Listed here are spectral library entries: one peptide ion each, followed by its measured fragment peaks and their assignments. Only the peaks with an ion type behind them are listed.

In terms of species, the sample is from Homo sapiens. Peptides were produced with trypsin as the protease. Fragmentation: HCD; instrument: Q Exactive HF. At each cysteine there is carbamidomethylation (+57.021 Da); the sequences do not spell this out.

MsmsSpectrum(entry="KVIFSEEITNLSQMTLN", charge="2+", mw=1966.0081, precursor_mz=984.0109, mass=[133.061,1274.698,946.522,1161.617,246.145,833.442,1047.567,343.144,120.081,637.853,1361.729,341.255,1343.712,329.182,347.192,672.363,478.232,488.321,448.186,572.303,1489.778,704.395,229.118,681.368,810.917,347.139,228.134,361.154,1471.777,575.353,918.526,581.310,493.193,460.220,346.124,736.391], y=[1.000,0.967,0.964,0.836,0.760,0.617,0.576,0.552,0.526,0.465,0.432,0.401,0.335,0.302,0.297,0.294,0.291,0.289,0.285,0.279,0.275,0.268,0.265,0.255,0.237,0.237,0.212,0.207,0.166,0.164,0.162,0.161,0.153,0.148,0.147,0.147], label=["y1","b11","b8","b10","y2","b7","b9","int(QMT-H2O)","Imm-F","b11^2","b12","b3","b12-H2O","y3-H2O","y3","b12-H2O^2","y4","b4","int(SQMT)","b10-H2O^2","b13","b6","y2-NH3","b12^2","b14^2","int(SQM)","y2-H2O","int(QMT)","b13-H2O","b5","a8","b10^2","int(FSEE)","y4-H2O","int(SEE)","b13-H2O^2"])
Estimated confidence: near certain, 99%